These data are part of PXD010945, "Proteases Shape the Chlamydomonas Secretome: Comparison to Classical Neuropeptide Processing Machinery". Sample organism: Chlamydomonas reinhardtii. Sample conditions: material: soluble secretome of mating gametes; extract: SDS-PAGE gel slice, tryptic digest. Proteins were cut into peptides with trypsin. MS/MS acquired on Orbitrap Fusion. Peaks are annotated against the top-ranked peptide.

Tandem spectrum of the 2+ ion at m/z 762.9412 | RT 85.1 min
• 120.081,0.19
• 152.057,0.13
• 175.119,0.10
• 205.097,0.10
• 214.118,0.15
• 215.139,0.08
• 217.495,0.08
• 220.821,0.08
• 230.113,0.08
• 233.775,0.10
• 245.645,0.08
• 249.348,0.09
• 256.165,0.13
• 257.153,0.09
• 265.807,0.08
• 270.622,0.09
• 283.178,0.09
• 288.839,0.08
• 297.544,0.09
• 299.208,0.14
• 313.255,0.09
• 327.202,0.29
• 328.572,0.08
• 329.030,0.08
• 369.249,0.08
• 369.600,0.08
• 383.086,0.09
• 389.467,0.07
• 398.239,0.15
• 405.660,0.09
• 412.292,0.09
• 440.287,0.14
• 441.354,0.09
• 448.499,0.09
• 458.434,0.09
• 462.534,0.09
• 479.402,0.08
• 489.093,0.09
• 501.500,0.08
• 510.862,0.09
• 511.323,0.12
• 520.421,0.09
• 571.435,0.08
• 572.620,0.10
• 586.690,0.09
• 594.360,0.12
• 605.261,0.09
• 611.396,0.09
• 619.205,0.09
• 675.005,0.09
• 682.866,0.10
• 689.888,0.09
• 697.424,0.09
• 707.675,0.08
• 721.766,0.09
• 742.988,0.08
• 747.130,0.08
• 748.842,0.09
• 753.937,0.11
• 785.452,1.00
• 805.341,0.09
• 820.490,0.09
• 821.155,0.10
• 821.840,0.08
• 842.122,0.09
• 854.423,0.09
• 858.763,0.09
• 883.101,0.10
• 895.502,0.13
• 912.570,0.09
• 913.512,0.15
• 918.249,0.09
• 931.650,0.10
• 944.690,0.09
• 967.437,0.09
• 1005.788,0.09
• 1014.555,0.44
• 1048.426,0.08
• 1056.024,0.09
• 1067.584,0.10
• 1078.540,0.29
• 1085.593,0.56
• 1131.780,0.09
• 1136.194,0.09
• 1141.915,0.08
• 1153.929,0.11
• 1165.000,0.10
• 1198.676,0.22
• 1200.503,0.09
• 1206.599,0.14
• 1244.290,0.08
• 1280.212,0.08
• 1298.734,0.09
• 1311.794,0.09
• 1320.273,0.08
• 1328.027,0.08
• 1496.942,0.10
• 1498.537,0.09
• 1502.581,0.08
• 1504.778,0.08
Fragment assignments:
ion	m/z
y1	175.12
y7	785.45
y8	913.51
y9	1014.56
y10	1085.59
y11	1198.68
b3	214.12
b4	327.20
b5	440.29
b6	511.32
y8-H2O	895.50
y10-H2O	1067.58
b7-H2O	594.36
a4	299.21
a5	412.29
p-H2O++	753.94
internal AAL	256.17
internal AALL	369.25
Ranking:
1. AAALLATQPVTDVVR (confident, 99%)
Molecular formula: C67H117N19O21; Mass error: +0.5 ppm; Explained intensity: 35%; Bond coverage: 7 of 14; Source protein: Electron transfer flavoprotein subunit alpha (CHLRE_16g687950v5, A0A2K3CUK9); Residues: 134-148; Species: Chlamydomonas reinhardtii; Observed mass: 1523.868 Da; Stretches of unproven order: P9-V14